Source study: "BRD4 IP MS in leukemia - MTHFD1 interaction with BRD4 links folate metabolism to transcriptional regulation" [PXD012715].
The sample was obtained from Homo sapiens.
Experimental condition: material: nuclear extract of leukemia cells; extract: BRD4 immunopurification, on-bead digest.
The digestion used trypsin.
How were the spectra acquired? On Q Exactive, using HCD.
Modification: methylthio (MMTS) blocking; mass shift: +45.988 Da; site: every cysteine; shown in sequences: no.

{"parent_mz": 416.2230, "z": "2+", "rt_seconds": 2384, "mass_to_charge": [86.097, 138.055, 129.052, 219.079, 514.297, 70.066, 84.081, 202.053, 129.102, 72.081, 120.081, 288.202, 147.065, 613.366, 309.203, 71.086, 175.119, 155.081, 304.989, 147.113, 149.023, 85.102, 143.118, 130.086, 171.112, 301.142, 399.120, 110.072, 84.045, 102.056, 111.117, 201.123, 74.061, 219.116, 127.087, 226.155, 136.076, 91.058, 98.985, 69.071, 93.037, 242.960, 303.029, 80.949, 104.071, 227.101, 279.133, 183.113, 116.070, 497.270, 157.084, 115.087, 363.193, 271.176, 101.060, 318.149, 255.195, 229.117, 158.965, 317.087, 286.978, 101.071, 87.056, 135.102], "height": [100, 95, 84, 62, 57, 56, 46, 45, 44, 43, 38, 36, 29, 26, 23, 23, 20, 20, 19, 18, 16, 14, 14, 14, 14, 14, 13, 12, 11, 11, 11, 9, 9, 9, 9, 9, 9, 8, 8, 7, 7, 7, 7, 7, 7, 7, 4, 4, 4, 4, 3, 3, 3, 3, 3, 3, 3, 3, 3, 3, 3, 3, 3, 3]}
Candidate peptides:
#1 AM(+15.99)VPELR (probable)
Modifications: oxidation on M2; Elemental formula: C35H62N10O11S; Calculated monoisotopic mass: 830.4320 Da; Intensity explained: 37%; Cleavages seen: 4 of 6; From protein: Pre-mRNA-splicing factor ATP-dependent RNA helicase DHX16 (DHX16, O60231); Position in protein: 221-227; Neutral mass: 830.431 Da; Residues whose order the peaks leave open: A1-M2, P4-E5
Labelled peaks: 70.066 = immonium P, 72.081 = immonium V, 84.045 = immonium E-H2O, 86.097 = immonium L/I, 102.056 = immonium E, 155.081 = b2-CH4SO, 175.119 = y1, 219.079 = b2, 271.176 = y2-NH3, 288.202 = y2, 318.149 = b3, 497.270 = y4-NH3, 514.297 = y4, 613.366 = y5